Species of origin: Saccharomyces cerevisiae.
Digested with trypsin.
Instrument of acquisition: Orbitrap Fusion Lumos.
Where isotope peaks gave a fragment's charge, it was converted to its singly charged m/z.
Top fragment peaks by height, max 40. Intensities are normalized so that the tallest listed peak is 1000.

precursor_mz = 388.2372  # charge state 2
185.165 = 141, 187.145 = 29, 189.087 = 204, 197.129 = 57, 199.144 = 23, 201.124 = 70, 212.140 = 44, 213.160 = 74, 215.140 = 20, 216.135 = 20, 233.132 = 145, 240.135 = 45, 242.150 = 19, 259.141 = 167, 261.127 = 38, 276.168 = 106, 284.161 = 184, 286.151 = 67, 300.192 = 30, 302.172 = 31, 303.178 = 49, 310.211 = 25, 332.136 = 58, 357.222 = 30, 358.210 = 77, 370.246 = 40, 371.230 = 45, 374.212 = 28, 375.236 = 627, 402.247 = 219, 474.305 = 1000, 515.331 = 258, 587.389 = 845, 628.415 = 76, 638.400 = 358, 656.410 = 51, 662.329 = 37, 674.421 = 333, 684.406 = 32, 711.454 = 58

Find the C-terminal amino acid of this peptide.
Residue: arginine (R).

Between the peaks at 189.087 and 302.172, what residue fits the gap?
Observed 113.085, residue mass 113.084, matched to leucine or isoleucine (L/I).

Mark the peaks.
[(276.168, "y2 +TR"), (375.236, "y3 +V"), (474.305, "y4 +V"), (587.389, "y5 +L"), (674.421, "y6 +S"), (189.087, "b2 +TS"), (302.172, "b3 +L"), (259.141, "y2-NH3"), (357.222, "y3-H2O"), (358.210, "y3-NH3"), (656.410, "y6-H2O"), (284.161, "b3-H2O"), (185.165, "int. LV-CO"), (199.144, "int. VV"), (201.124, "int. SL"), (213.160, "int. LV"), (300.192, "int. SLV")]

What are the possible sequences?
TSLVVTR
Chance of being right: 0.99

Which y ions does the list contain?
y2, y3, y4, y5 and y6.

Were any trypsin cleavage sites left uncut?
Count: 0.

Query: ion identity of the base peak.
It is y4 at m/z 474.305: the last 4 residues (VVTR), charge 1+.